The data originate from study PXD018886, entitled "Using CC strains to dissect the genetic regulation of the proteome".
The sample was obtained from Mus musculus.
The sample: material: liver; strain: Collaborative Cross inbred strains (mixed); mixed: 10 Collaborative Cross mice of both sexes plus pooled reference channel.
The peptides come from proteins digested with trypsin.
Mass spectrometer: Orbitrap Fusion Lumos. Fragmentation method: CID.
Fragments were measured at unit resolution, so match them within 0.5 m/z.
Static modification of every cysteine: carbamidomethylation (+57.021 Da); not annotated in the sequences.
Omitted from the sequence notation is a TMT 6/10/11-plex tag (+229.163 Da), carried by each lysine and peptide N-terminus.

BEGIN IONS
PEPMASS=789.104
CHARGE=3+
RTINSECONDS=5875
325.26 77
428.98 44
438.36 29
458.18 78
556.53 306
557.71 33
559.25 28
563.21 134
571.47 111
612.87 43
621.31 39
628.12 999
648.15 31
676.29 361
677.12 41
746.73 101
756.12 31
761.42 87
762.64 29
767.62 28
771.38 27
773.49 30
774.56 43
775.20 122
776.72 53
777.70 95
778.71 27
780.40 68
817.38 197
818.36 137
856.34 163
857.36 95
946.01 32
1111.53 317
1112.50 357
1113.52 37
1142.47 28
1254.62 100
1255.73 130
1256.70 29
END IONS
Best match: YEVPVPLNIPSAPLSTPEGR (confidence 0.90)
Modified residues: only the fixed ones | Backbone bonds with an ion: 8 of 19 | Measured neutral mass: 2364.290 Da
Identified fragments: 458.18 (y4); 559.25 (y5); 856.34 (y8); 1111.53 (y11); 556.53 (y11++); 612.87 (y12++); 775.20 (y15++); 621.31 (b3); 817.38 (b5); 571.47 (b8++); 1254.62 (b9); 676.29 (b10++); 746.73 (b12-H2O++ or b12-NH3++); 857.36 (y8 isotope)